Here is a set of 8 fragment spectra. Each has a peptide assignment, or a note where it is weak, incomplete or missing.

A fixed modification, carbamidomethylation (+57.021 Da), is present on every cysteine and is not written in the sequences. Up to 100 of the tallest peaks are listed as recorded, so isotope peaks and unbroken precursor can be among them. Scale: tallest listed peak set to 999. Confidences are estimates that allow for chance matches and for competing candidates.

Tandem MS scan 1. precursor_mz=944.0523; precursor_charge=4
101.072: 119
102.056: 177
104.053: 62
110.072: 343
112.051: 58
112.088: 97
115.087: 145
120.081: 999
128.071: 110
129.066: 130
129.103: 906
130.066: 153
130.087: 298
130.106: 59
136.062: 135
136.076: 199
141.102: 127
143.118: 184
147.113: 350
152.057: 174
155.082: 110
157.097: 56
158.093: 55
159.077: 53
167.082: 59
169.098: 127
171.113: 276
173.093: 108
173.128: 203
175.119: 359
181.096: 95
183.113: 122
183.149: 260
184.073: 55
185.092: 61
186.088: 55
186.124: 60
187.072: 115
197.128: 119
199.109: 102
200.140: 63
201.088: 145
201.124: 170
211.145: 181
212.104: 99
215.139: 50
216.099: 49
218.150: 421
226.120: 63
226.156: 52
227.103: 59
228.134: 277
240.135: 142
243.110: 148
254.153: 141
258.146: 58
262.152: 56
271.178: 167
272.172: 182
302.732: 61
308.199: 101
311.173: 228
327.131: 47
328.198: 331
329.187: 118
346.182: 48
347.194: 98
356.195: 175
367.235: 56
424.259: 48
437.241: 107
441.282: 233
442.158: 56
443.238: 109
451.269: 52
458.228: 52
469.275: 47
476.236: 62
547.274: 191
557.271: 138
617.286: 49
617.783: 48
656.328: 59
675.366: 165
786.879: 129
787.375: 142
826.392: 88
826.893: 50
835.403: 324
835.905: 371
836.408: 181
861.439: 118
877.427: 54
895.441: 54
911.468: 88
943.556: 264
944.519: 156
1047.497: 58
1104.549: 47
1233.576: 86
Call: unidentified

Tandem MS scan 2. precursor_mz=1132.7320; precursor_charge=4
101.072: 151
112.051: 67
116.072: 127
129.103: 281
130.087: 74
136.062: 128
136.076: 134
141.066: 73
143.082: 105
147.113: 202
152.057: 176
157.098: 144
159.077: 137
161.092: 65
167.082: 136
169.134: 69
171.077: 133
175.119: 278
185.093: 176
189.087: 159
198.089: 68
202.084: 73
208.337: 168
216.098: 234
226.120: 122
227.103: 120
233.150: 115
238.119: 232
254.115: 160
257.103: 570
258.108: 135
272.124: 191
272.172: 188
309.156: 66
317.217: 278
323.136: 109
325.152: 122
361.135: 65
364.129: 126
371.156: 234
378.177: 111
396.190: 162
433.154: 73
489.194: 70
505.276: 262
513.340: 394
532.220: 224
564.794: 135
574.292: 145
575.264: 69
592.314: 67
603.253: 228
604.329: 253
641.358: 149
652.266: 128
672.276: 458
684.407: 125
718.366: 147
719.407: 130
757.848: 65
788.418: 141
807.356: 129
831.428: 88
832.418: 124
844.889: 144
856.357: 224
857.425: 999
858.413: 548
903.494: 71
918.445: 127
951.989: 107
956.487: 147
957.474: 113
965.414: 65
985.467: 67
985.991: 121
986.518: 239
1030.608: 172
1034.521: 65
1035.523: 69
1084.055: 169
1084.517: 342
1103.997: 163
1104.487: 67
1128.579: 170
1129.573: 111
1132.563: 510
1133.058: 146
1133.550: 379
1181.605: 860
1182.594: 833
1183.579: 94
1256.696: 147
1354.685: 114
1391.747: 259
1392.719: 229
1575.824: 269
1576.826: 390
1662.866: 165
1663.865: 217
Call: unknown

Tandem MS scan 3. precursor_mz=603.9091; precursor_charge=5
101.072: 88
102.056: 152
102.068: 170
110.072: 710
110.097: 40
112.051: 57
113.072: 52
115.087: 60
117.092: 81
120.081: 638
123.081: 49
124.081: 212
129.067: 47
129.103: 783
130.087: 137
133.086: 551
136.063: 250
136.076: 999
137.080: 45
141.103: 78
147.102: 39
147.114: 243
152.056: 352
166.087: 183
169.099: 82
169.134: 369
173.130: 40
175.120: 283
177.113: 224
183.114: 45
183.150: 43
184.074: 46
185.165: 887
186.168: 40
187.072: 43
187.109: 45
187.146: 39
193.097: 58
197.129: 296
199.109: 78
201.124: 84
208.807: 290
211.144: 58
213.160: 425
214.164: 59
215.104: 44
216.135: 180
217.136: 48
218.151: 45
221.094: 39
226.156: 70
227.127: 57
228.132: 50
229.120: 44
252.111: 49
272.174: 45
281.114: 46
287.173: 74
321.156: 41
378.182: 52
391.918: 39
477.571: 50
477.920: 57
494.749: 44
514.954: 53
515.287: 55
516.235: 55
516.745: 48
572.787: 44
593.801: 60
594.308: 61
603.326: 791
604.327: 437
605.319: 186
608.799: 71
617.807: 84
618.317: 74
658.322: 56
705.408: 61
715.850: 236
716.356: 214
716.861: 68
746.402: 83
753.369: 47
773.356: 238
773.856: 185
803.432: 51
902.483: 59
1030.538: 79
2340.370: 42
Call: not identified

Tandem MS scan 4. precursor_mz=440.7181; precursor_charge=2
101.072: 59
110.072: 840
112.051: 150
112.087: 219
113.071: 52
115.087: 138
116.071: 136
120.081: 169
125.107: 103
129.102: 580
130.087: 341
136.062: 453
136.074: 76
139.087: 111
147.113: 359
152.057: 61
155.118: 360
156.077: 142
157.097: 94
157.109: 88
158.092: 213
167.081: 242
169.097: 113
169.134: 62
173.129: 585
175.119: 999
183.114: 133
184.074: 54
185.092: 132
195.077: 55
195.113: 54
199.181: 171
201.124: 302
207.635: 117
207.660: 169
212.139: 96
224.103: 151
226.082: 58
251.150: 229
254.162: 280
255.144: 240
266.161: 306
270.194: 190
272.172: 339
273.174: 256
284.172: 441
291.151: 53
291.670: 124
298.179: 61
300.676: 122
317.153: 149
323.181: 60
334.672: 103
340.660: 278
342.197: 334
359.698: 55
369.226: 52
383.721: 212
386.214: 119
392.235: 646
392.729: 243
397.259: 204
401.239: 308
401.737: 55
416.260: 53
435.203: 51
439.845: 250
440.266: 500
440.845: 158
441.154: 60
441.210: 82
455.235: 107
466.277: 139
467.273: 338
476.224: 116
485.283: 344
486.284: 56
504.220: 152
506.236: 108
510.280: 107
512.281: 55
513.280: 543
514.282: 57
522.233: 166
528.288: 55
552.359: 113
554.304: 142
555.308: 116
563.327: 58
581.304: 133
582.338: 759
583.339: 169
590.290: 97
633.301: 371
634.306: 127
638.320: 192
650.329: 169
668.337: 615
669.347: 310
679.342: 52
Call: TVPS[Phospho]QIR - tentative
Marked peaks: 101.072: immonium Q | 112.087: immonium R-NH3 | 157.109: y1-H2O | 158.092: y1-NH3 | 173.129: a2 | 175.119: y1 | 183.114: b2-H2O | 201.124: b2 | 270.194: y2-H2O | 291.670: y5-H3PO4^2+ | 298.179: b3 | 340.660: y5^2+ | 416.260: y3 | 485.283: y4-H3PO4 | 486.284: y4-H3PO4 M+1 | 582.338: y5-H3PO4 | 583.339: y5-H3PO4 M+1

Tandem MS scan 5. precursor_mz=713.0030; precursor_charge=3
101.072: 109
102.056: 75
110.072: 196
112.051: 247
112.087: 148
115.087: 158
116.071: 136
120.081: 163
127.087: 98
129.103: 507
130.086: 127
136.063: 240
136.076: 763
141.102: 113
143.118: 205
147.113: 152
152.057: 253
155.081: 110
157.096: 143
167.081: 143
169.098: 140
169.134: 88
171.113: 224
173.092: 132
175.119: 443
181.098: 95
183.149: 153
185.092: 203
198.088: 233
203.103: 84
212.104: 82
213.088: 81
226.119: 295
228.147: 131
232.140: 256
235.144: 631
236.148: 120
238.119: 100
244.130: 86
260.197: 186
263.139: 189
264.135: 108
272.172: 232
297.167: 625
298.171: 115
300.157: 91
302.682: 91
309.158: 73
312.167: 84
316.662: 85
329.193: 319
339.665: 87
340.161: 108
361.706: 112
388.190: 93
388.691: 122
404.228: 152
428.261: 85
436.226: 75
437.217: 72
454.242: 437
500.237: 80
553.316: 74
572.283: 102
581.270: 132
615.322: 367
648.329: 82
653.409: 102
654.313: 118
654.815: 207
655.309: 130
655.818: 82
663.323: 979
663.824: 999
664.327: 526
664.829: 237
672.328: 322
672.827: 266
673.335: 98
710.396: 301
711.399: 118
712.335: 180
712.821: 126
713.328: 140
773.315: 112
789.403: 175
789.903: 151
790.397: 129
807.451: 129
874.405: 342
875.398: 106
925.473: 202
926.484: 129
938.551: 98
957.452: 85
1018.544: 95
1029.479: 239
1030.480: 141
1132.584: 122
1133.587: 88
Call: no confident match

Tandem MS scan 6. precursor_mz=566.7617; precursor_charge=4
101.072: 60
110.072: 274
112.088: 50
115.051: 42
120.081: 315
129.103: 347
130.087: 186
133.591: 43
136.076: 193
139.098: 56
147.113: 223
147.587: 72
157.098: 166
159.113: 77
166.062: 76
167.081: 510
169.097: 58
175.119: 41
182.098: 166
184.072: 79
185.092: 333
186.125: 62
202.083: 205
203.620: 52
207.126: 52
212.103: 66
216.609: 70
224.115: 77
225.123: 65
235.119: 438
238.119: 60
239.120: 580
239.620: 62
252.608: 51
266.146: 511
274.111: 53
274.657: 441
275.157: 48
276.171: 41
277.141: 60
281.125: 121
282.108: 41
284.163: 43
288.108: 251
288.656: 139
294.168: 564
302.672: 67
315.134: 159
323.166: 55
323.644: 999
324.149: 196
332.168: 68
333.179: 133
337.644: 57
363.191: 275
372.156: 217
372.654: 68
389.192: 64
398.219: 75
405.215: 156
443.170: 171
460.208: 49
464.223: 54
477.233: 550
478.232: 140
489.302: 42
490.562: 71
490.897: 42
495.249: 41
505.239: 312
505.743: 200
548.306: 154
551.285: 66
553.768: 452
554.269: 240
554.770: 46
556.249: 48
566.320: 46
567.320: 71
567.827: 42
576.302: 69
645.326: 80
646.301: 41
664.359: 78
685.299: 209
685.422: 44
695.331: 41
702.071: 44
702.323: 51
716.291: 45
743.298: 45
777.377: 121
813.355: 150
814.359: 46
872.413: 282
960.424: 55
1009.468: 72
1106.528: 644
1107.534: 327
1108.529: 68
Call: unidentified

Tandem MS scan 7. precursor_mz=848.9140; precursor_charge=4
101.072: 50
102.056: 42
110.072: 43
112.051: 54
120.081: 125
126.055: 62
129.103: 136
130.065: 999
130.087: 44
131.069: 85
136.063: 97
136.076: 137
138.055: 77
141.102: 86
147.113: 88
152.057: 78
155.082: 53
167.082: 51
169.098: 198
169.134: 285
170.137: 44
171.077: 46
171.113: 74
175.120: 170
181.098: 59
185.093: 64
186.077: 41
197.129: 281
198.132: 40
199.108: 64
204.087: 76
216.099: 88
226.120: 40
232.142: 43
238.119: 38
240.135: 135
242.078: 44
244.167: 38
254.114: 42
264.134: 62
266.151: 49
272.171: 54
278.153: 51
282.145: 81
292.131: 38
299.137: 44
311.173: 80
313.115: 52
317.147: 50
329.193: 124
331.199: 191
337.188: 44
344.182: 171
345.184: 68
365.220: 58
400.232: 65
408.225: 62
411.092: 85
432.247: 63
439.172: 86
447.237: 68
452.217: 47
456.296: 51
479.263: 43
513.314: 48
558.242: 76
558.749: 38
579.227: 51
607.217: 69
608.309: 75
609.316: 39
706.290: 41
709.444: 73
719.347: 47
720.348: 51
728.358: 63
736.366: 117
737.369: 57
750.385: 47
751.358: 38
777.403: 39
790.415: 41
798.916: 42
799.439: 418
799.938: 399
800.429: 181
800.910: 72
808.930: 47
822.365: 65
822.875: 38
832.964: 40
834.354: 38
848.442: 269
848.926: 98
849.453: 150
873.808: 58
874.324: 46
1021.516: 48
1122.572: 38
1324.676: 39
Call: unassigned

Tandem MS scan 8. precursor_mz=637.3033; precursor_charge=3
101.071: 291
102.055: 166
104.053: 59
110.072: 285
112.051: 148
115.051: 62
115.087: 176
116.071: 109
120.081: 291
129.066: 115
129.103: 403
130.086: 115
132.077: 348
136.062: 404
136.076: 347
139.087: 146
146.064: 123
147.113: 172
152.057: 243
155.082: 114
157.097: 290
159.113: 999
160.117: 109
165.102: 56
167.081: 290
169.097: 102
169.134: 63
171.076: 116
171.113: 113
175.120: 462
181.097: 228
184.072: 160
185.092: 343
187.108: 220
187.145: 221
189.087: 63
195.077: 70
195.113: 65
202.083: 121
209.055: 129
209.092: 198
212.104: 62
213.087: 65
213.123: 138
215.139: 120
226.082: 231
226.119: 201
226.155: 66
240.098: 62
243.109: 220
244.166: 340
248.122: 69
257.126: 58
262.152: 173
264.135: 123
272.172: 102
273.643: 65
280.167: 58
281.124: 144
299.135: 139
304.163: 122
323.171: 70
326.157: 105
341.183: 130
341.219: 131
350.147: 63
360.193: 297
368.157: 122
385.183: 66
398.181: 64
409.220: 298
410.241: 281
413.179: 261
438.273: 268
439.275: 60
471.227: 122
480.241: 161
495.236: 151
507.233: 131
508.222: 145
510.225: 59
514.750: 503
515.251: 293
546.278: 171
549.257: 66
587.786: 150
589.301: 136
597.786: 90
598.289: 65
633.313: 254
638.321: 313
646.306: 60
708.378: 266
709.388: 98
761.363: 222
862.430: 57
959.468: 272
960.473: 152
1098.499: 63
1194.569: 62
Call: unassigned

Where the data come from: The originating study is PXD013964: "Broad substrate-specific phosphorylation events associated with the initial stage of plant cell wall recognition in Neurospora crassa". The sample material stems from Neurospora crassa. Proteins were digested with trypsin. Mass spectrometer used: Q Exactive.